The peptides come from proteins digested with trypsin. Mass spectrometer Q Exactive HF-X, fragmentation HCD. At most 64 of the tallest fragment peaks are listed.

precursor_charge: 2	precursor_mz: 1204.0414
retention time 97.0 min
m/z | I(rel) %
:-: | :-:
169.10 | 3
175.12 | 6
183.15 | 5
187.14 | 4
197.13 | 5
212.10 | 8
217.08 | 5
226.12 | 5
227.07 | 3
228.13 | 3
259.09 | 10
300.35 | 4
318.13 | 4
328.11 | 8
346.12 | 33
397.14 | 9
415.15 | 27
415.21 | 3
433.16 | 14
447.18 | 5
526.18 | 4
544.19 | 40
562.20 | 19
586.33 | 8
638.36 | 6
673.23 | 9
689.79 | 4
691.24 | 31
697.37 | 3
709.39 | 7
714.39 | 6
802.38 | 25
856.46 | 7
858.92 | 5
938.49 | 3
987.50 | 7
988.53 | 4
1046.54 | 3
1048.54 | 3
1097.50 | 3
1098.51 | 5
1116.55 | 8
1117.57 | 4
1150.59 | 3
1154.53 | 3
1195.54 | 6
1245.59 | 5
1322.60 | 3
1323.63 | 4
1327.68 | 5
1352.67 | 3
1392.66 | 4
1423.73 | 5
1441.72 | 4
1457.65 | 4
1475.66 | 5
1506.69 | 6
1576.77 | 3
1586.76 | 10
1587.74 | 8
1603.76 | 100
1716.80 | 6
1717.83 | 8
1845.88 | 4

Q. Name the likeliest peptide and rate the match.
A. [Acetyl]-SDTSEEIPNFEEMFASRFTK [high, 99%]

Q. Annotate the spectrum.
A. 638.36 is y5 | 709.39 is y6 | 856.46 is y7 | 987.50 is y8 | 1116.55 is y9 | 1245.59 is y10 | 1392.66 is y11 | 1506.69 is y12 | 1603.76 is y13 | 802.38 is y13++ | 858.92 is y14++ | 1845.88 is y15 | 346.12 is b3 | 433.16 is b4 | 562.20 is b5 | 691.24 is b6 | 227.07 is b2-H2O | 328.11 is b3-H2O | 415.15 is b4-H2O | 544.19 is b5-H2O | 673.23 is b6-H2O | 217.08 is a2 | 318.13 is a3 | 1195.54 is p-NH3++ | 212.10 is int(PN) | 259.09 is int(EE)

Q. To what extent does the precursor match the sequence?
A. The calculated m/z equals 1204.0416; accordingly, the error equals -0.1 ppm.

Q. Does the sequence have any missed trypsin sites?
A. Count: 1. Location: after R17.

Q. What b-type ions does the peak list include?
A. b3, b4, b5 and b6.

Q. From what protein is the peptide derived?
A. RNA guanine-N7 methyltransferase activating subunit (Ramac, Q9CQY2), residues 2 to 21.